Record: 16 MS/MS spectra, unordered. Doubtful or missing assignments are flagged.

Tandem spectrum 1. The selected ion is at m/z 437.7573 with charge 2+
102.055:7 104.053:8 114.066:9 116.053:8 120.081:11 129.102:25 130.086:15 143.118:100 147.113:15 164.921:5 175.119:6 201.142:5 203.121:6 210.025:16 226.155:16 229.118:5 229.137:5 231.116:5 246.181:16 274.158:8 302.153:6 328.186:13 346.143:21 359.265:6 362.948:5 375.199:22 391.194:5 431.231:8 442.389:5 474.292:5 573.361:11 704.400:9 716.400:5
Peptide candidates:
* AMVVDLVK (90%)
Calculated monoisotopic mass: 873.4994 Da | Error: +0.8 ppm | Bonds covered: 5 of 7 | Observed mass: 873.500 Da | Order not fixed by the main ion series: A1-V3
Fragment annotation:
m/z 104.05: Imm-M
m/z 129.10: y1-H2O
m/z 130.09: y1-NH3
m/z 147.11: y1
m/z 229.14: y4-NH3²⁺
m/z 246.18: y2
m/z 274.16: a3
m/z 302.15: b3
m/z 328.19: internal VDL
m/z 359.27: y3
m/z 474.29: y4
m/z 573.36: y5

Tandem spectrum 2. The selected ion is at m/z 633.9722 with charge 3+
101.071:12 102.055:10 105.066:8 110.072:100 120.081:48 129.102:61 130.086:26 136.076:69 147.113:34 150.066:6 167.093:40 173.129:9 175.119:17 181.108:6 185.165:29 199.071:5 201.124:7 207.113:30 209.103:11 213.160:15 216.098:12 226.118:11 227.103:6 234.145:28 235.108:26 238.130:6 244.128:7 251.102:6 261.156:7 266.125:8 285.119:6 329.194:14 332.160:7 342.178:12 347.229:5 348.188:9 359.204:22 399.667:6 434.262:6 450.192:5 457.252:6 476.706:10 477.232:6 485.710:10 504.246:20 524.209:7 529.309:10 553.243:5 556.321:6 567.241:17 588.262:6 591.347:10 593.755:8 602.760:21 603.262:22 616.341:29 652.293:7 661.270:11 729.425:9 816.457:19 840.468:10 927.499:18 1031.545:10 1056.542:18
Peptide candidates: no reliable match
Observed mass: 1898.895 Da

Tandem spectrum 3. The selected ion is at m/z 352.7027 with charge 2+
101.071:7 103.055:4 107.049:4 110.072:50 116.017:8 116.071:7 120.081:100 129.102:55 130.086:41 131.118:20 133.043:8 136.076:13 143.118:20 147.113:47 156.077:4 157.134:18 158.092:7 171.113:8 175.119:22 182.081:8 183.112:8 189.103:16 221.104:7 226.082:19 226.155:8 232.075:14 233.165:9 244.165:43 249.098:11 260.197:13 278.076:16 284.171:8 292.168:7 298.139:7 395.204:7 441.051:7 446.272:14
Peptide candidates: no reliable match
Observed mass: 703.391 Da

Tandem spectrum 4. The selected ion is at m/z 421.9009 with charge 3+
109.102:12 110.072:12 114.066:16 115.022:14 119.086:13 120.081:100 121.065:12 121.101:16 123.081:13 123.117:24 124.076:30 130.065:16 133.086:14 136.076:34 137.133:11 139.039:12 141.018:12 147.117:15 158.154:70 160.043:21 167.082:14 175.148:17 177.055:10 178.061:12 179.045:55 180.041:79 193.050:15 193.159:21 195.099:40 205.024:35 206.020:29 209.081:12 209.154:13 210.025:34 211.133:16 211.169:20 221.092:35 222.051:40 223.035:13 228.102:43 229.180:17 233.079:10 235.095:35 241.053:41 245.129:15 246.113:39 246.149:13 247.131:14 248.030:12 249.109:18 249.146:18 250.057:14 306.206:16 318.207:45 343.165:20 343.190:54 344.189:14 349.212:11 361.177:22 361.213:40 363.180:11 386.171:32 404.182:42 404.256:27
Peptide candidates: unidentified
Observed mass: 1262.681 Da

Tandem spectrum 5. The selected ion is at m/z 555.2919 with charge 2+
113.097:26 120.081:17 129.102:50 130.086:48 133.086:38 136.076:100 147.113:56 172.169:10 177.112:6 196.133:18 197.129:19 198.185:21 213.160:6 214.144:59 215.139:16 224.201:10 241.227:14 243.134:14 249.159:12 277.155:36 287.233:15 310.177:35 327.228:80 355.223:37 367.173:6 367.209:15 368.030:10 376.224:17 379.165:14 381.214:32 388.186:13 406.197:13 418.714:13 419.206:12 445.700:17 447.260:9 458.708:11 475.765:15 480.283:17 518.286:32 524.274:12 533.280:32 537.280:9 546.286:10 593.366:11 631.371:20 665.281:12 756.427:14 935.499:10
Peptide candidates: unknown
Observed mass: 1108.569 Da

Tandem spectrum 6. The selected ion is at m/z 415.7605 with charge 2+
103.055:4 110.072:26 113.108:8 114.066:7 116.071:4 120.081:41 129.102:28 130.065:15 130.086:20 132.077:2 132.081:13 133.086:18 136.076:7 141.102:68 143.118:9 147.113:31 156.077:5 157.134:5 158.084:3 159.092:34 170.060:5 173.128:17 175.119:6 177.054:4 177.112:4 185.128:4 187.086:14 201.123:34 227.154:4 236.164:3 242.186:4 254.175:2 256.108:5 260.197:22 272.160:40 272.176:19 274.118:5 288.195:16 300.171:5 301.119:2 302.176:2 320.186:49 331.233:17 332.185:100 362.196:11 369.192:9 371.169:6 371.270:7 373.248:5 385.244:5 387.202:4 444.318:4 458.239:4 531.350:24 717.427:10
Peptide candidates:
* LWSLALK (95%)
Calculated monoisotopic mass: 829.5062 Da | Error: +0.3 ppm | Bonds covered: 6 of 6 | Observed mass: 829.506 Da | Order not fixed by the main ion series: none
Fragment annotation:
m/z 129.10: y1-H2O
m/z 130.09: y1-NH3
m/z 147.11: y1
m/z 159.09: Imm-W
m/z 242.19: y2-H2O
m/z 260.20: y2
m/z 272.16: internal SLA
m/z 272.18: a2
m/z 300.17: b2
m/z 331.23: y3
m/z 369.19: b3-H2O
m/z 385.24: internal SLAL
m/z 387.20: b3
m/z 444.32: y4
m/z 458.24: internal WSLA
m/z 531.35: y5
m/z 717.43: y6

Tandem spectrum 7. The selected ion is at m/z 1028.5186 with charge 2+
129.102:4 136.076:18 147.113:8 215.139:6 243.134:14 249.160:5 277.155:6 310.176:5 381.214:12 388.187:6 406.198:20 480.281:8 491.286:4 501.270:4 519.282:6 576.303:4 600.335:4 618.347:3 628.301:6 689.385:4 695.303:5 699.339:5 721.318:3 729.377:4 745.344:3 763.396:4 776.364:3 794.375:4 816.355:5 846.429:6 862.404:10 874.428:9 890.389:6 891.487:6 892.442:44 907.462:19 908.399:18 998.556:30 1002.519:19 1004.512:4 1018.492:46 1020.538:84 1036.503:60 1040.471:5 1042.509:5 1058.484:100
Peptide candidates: none found
Observed mass: 2055.023 Da

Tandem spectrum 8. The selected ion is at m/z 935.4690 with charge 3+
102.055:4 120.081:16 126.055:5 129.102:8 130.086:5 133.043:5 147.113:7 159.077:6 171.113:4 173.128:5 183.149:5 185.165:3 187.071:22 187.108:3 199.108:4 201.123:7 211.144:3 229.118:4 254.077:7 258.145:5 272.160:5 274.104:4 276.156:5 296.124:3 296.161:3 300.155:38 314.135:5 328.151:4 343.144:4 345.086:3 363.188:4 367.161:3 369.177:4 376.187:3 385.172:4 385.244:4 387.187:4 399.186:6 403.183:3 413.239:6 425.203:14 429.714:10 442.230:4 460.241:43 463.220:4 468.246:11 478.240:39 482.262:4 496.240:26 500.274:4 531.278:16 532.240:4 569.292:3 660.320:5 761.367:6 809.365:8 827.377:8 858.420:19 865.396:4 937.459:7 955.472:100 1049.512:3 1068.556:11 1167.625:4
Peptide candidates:
* GELLSSLDSFLDC(+57.02)SLVLPPTEAPSEK (99%)
Calculated monoisotopic mass: 2803.3837 Da | Error: +0.5 ppm | Bonds covered: 16 of 25 | Observed mass: 2803.385 Da | Order not fixed by the main ion series: G1-E2, S6-F10, L11-L15
Fragment annotation:
m/z 102.06: Imm-E
m/z 120.08: Imm-F
m/z 129.10: y1-H2O
m/z 130.09: y1-NH3
m/z 133.04: Imm-C(cam)
m/z 147.11: y1
m/z 159.08: a2
m/z 171.11: internal PT-CO
m/z 173.13: internal LS-CO
m/z 183.15: internal LP-CO
m/z 187.07: b2
m/z 199.11: internal PT
m/z 201.12: internal LS
m/z 211.14: internal LP
m/z 229.12: internal LD
m/z 258.15: y2-H2O
m/z 272.16: a3
m/z 276.16: y2
m/z 296.12: internal PSE-H2O
m/z 296.16: internal PPT
m/z 300.16: b3
m/z 314.14: internal PSE
m/z 328.15: internal PTE
m/z 363.19: y3
m/z 376.19: internal FLD
m/z 385.17: internal EAPS
m/z 385.24: a4
m/z 399.19: internal PTEA
m/z 403.18: internal SSLD
m/z 413.24: b4
m/z 425.20: internal PPTE
m/z 429.71: y8²⁺
m/z 442.23: y4-H2O
m/z 460.24: y4
m/z 463.22: internal LDSF
m/z 478.24: y9²⁺
m/z 482.26: b5-H2O
m/z 496.24: internal PPTEA
m/z 500.27: b5
m/z 531.28: y5
m/z 569.29: b6-H2O
m/z 660.32: y6
m/z 761.37: y7
m/z 858.42: y8
m/z 937.46: y9-H2O
m/z 955.47: y9
m/z 1049.51: b10
m/z 1068.56: y10
m/z 1167.63: y11

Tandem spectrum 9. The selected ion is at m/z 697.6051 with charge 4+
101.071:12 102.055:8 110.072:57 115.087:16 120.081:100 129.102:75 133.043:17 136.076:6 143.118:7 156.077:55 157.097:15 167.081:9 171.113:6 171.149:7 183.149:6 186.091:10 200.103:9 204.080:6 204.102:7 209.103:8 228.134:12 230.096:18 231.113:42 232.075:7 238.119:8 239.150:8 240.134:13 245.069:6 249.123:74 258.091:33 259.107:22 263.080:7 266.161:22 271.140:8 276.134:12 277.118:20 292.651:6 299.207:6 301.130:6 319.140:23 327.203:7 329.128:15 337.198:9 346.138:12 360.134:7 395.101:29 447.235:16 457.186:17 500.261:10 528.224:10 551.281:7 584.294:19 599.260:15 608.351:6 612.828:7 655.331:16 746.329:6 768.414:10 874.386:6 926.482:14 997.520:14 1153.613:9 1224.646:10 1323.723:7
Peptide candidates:
* EFSPC(+57.02)AQAAFQKVVAGVASALAHKYH (90%)
Calculated monoisotopic mass: 2786.3963 Da | Error: -1.8 ppm | Bonds covered: 12 of 25 | Observed mass: 2786.391 Da | Order not fixed by the main ion series: E1-F2, S3-V13, G16-V17, S19-A20
Fragment annotation:
m/z 101.07: Imm-Q
m/z 102.06: a1
m/z 110.07: Imm-H
m/z 120.08: Imm-F
m/z 129.10: internal GV-CO
m/z 133.04: Imm-C(cam)
m/z 136.08: Imm-Y
m/z 143.12: internal VA-CO
m/z 156.08: y1
m/z 157.10: internal GV
m/z 171.11: internal VA
m/z 200.10: internal AQ
m/z 204.08: internal C(+57.02)A-CO
m/z 209.10: internal AH
m/z 228.13: internal VAG
m/z 230.10: internal PC(+57.02)-CO
m/z 232.08: internal C(+57.02)A
m/z 249.12: a2
m/z 258.09: internal PC(+57.02)
m/z 259.11: b2-H2O
m/z 266.16: internal HK
m/z 271.14: internal AQA
m/z 276.13: internal FQ
m/z 277.12: b2
m/z 292.65: y4²⁺
m/z 301.13: y2-H2O
m/z 319.14: y2
m/z 327.20: internal VVAG
m/z 329.13: internal PC(+57.02)A
m/z 337.20: internal AHK
m/z 346.14: b3-H2O
m/z 360.13: internal C(+57.02)AQ
m/z 447.24: y3
m/z 457.19: internal PC(+57.02)AQ
m/z 500.26: internal AHKY
m/z 528.22: internal PC(+57.02)AQA
m/z 584.29: y4
m/z 599.26: internal PC(+57.02)AQAA
m/z 612.83: y12²⁺
m/z 655.33: y5
m/z 768.41: y6
m/z 926.48: y8
m/z 997.52: y9
m/z 1153.61: y11
m/z 1224.65: y12
m/z 1323.72: y13

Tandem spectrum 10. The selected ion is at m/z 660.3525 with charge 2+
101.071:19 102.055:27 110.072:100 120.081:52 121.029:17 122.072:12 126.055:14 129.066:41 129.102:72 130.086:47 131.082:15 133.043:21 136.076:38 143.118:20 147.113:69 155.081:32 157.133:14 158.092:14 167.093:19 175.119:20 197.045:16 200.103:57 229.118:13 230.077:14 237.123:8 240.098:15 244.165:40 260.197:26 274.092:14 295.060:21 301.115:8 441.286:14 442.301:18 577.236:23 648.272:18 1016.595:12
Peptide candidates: no confident match
Observed mass: 1318.690 Da

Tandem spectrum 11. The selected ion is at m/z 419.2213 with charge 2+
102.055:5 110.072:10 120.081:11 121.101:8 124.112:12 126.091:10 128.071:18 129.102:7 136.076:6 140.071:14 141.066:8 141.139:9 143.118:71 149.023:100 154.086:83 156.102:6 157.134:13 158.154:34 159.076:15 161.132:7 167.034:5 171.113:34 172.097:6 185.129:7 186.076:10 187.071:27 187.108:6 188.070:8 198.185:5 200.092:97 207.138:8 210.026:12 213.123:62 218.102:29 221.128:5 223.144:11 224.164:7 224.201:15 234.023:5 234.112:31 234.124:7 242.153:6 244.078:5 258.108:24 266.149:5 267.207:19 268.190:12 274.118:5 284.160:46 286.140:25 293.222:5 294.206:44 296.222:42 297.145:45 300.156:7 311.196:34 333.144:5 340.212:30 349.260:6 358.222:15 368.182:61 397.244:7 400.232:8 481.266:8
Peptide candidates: not identified
Observed mass: 836.428 Da

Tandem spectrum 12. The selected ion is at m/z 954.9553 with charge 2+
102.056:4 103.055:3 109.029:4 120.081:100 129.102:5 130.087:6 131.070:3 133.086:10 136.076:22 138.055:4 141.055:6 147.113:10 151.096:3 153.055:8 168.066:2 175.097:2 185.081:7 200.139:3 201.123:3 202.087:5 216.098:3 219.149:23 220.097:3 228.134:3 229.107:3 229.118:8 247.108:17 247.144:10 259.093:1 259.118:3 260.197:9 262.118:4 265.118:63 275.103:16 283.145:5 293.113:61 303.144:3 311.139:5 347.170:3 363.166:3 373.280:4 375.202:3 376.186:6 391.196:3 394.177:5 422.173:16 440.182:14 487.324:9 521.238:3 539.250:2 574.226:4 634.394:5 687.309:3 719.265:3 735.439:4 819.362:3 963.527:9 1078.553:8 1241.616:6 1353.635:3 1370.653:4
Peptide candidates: unknown
Observed mass: 1907.896 Da

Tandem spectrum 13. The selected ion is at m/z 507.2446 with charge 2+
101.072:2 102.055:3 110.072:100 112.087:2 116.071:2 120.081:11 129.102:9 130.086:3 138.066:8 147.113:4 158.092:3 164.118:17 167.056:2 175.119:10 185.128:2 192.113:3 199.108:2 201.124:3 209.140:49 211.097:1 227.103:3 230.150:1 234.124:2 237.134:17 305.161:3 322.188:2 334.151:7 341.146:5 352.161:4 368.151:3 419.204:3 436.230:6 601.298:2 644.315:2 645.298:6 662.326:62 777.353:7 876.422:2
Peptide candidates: no reliable match
Observed mass: 1012.475 Da

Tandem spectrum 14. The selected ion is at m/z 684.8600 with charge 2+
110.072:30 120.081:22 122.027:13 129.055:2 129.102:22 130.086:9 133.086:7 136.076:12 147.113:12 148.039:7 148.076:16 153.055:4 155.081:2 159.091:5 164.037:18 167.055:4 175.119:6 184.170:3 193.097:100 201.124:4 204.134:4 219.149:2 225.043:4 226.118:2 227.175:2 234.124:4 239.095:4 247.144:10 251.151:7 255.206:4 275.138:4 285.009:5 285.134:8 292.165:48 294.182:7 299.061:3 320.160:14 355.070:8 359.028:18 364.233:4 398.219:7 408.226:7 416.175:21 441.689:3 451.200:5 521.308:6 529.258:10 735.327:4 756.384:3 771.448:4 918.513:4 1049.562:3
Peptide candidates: no peptide assigned
Observed mass: 1367.705 Da

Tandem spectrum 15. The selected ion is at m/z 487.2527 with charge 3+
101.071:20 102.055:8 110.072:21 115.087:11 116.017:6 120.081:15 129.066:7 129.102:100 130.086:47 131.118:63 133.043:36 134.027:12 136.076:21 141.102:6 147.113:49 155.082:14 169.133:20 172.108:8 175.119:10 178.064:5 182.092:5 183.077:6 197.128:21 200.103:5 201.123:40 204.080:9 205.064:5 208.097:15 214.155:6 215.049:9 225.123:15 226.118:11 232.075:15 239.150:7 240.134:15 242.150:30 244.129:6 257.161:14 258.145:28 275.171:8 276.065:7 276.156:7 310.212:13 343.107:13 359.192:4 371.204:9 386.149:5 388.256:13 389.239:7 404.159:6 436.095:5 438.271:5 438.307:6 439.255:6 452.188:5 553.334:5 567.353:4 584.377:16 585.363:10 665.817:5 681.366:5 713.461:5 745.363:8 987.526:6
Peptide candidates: no confident match
Observed mass: 1458.736 Da

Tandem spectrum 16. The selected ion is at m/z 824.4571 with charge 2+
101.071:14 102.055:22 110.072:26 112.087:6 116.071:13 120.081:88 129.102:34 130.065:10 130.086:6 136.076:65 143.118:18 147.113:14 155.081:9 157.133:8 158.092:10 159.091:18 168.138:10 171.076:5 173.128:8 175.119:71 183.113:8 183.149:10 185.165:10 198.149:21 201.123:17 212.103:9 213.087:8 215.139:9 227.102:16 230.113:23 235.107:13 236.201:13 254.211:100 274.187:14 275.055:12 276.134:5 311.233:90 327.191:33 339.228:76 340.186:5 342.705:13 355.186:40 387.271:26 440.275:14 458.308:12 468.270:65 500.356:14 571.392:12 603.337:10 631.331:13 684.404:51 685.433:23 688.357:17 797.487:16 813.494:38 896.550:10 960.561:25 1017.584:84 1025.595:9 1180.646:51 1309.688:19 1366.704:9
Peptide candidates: unidentified
Observed mass: 1646.900 Da

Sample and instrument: The sample was sourced from Rattus norvegicus. The protease here was trypsin.